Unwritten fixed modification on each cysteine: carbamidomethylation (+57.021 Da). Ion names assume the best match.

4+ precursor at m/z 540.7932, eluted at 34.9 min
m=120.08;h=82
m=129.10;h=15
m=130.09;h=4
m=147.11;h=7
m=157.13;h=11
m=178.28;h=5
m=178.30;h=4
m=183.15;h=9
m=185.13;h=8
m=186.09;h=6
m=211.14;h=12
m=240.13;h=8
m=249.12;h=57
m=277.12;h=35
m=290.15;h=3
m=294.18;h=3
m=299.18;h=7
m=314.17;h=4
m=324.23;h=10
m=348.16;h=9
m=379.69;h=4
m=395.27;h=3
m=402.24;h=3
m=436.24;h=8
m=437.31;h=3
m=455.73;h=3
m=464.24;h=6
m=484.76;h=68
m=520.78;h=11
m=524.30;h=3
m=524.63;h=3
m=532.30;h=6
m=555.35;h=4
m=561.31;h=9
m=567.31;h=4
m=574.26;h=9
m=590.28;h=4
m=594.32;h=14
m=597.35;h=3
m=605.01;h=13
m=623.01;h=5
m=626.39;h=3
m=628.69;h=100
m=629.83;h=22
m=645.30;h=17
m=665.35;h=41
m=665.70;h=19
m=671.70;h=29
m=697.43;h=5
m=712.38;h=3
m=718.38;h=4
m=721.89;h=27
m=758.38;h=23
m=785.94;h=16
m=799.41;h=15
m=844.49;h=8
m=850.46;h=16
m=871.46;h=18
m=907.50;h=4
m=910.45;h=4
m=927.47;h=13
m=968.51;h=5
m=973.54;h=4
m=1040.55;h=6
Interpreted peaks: 147.11 -> y(1) +K, 294.18 -> y(2) +F, 597.35 -> y(4) +RF, 299.18 -> y(4)(2+), 712.38 -> y(5) +D, 799.41 -> y(6) +S, 927.47 -> y(7) +Q, 464.24 -> y(7)(2+), 1040.55 -> y(8) +L, 520.78 -> y(8)(2+), 594.32 -> y(9)(2+) +F, 629.83 -> y(10)(2+) +A, 665.35 -> y(11)(2+) +A, 721.89 -> y(12)(2+) +I, 785.94 -> y(13)(2+) +K, 524.30 -> y(13)(3+), 850.46 -> y(14)(2+) +E, 567.31 -> y(14)(3+), 605.01 -> y(15)(3+) +L, 628.69 -> y(16)(3+) +A, 671.70 -> y(17)(3+) +E, 277.12 -> b(2) +FE, 348.16 -> b(3) +A, 590.28 -> b(5) +LE, 718.38 -> b(6) +K, 973.54 -> b(9) +IAA, 129.10 -> y(1)-18, 130.09 -> y(1)-17, 910.45 -> y(7)-17, 455.73 -> y(7)-17(2+), 249.12 -> a(2), 157.13 -> AL-28 internal, 185.13 -> AL internal, 290.15 -> AAF internal, 314.17 -> EAL internal, 120.08 -> immonium F, 524.63 -> y(13)(3+) isotope
ID: FEALEKIAAFLQSDRFFK (prob. 99%)
PTMs: none | Chemical formula: C103H154N24O27 | Theoretical neutral mass: 2159.1415 Da | Precursor mass error: +1.0 ppm | Explained intensity: 69% | Bond coverage: 16 of 17 | Taxon: Mus musculus | Residues the ladder does not order: R15-F16

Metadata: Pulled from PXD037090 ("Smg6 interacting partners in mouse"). Sampled organism(s): Mus musculus. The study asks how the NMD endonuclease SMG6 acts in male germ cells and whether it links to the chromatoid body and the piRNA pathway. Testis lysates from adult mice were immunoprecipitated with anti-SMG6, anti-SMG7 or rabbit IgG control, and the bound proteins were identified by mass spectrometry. The sample: material: chromatoid body from testis; genotype: control (Smg6 floxed, Ngn3-Cre negative); extract: DDX4 immunoprecipitation (chromatoid body isolation). Enzymatic digestion was performed using trypsin. Fragment spectra were generated by HCD and measured on LTQ Orbitrap Elite.